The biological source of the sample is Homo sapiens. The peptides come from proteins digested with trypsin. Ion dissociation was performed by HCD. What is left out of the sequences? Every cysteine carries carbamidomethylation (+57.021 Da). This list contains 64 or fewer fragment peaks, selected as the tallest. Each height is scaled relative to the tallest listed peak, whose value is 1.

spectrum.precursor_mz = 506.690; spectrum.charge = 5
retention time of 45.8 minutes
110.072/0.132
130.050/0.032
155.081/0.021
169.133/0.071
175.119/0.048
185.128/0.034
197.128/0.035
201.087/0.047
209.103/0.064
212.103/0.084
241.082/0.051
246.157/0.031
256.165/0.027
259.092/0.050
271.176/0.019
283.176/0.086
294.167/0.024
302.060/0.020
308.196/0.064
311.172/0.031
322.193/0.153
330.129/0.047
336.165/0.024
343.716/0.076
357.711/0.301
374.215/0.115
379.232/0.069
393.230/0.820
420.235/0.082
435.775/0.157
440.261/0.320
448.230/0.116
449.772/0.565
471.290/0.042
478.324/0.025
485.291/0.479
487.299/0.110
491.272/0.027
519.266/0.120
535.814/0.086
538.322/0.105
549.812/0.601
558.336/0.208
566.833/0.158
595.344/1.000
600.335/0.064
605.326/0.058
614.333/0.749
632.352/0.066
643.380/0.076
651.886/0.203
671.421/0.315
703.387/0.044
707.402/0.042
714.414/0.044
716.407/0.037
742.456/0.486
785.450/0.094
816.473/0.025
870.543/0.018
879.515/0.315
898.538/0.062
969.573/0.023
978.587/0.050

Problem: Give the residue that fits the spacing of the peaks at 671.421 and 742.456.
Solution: The interval measures 71.035 and matches alanine (A), residue mass 71.037.

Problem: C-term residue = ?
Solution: The residue is arginine (R).

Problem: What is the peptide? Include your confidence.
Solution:
#1 HRLVHAALAEELGGPVHALAIQAR [0.99]

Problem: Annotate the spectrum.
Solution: [(110.072, "immonium H"), (155.081, "GP internal"), (169.133, "PV-CO internal"), (175.119, "y1+"), (185.128, "AL internal"), (197.128, "PV internal"), (201.087, "AE internal"), (209.103, "HA internal"), (212.103, "GGP internal"), (241.082, "EE-H2O internal"), (246.157, "y2+"), (256.165, "AAL internal"), (259.092, "EE internal"), (294.167, "b2+"), (311.172, "GGPV internal"), (322.193, "b5++"), (330.129, "AEE internal"), (357.711, "b6++"), (374.215, "y3+"), (393.230, "b7++"), (440.261, "y8++"), (449.772, "b8++"), (485.291, "b9++"), (487.299, "y4+"), (538.322, "y10++"), (549.812, "b10++"), (558.336, "y5+"), (566.833, "y11++"), (595.344, "y12++"), (605.326, "b11-H2O++"), (614.333, "b11++"), (643.380, "b5+"), (651.886, "y13++"), (671.421, "y6+"), (707.402, "y14-H2O++"), (714.414, "b6+"), (716.407, "y14++"), (742.456, "y7+"), (785.450, "b7+"), (870.543, "a8+"), (879.515, "y8+"), (898.538, "b8+"), (969.573, "b9+"), (978.587, "y9+")]

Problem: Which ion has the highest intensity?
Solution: Identity of m/z 595.344: y12++ - the last 12 residues (GGPVHALAIQAR), charge 2+.